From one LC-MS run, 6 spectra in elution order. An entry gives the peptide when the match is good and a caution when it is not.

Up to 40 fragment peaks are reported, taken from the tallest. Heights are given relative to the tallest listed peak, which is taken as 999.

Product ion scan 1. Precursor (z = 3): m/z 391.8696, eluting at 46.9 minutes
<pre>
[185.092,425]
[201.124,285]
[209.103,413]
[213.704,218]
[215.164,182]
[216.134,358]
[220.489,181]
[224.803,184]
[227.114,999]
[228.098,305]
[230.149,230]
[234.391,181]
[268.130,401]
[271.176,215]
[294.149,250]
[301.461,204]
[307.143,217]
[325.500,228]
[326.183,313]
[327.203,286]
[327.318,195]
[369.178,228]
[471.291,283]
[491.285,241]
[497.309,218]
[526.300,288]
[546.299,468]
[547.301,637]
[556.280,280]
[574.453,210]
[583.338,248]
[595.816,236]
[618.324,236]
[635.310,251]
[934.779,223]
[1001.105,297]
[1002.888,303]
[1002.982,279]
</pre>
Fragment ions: -
Top hit: not identified
Observed mass: 1172.587 Da

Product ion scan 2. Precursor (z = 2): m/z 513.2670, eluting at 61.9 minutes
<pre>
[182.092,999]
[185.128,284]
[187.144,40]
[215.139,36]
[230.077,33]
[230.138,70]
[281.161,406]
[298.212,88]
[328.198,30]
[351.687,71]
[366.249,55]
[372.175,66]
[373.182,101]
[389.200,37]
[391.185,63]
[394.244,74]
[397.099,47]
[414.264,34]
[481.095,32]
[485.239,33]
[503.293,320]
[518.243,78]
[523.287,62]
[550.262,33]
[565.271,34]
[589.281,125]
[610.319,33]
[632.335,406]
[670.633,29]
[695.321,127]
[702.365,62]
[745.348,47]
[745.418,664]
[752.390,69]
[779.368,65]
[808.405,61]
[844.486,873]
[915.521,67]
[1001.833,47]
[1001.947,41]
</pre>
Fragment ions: -
Top hit: no reliable match
Observed mass: 1024.519 Da

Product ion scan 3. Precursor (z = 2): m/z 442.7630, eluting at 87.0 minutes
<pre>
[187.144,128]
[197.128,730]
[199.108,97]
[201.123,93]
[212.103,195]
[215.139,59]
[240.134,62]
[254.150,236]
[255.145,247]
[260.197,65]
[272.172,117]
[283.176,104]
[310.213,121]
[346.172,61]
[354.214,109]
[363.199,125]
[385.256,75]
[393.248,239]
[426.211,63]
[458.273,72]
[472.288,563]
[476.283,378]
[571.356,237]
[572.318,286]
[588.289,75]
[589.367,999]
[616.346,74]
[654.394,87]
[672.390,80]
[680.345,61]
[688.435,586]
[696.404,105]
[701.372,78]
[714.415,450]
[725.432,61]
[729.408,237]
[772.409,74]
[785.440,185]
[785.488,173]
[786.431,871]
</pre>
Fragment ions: -
Top hit: unassigned
Observed mass: 883.511 Da
Part of the spectrum fits: VPVILTSR [z=2] - 197.128 -> b2, 363.199 -> y3, 476.283 -> y4, 589.367 -> y5, 688.435 -> y6, 785.488 -> y7

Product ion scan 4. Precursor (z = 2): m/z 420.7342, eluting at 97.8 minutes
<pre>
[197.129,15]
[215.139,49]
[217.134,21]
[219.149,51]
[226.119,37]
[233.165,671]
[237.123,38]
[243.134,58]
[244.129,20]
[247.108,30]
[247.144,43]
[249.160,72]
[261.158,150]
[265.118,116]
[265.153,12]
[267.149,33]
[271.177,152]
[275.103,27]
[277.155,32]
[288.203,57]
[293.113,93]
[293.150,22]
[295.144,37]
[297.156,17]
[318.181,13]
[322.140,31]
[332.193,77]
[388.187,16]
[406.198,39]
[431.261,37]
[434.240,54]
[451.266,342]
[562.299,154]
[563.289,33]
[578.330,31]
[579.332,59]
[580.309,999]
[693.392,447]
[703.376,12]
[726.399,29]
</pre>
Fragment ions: -
Top hit: no peptide assigned
Observed mass: 839.454 Da

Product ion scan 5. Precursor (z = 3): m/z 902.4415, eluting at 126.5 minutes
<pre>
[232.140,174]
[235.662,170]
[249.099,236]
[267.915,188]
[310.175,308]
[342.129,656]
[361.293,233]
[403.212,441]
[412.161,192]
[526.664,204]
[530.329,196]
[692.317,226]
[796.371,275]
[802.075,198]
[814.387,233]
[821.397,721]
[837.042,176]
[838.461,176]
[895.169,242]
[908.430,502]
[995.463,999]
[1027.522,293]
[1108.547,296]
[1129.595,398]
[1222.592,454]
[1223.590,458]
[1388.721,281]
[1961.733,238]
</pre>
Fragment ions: -
Top hit: unknown
Observed mass: 2704.303 Da
Part of the spectrum fits: QHYINASPEDVEVNLSSPTGYPMR [z=3] - 403.212 -> y3, 814.387 -> b7, 821.397 -> y7, 908.430 -> y8, 995.463 -> y9, 1108.547 -> y10, 1222.592 -> y11

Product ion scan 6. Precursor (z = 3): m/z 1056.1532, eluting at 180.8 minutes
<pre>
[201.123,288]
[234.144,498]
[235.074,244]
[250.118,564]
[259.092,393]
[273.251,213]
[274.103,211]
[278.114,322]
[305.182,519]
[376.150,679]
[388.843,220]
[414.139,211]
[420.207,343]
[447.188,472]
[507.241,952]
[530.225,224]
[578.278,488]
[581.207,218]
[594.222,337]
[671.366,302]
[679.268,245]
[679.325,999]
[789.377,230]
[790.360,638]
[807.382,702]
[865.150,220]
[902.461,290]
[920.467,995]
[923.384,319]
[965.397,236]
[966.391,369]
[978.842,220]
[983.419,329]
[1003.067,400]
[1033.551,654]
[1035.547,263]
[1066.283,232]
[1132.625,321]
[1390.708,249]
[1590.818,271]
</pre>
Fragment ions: -
Top hit: no confident match
Observed mass: 3165.438 Da
Part of the spectrum fits: NYNGFVEGTPYDAM(ox)SLEEVIIQTASDASK [z=3] - 234.144 -> y2, 278.114 -> b2, 305.182 -> y3, 420.207 -> y4, 507.241 -> y5, 578.278 -> y6, 679.325 -> y7, 807.382 -> y8, 920.467 -> y9, 1033.551 -> y10, 1132.625 -> y11, 1390.708 -> y13, 1590.818 -> y15

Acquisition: The biological source of the sample is Chlorobaculum tepidum TLS. Recorded for this sample: material: whole cell lysate; time: 40 hours post incubation. The proteins were cleaved with trypsin. Precursors were fragmented using HCD.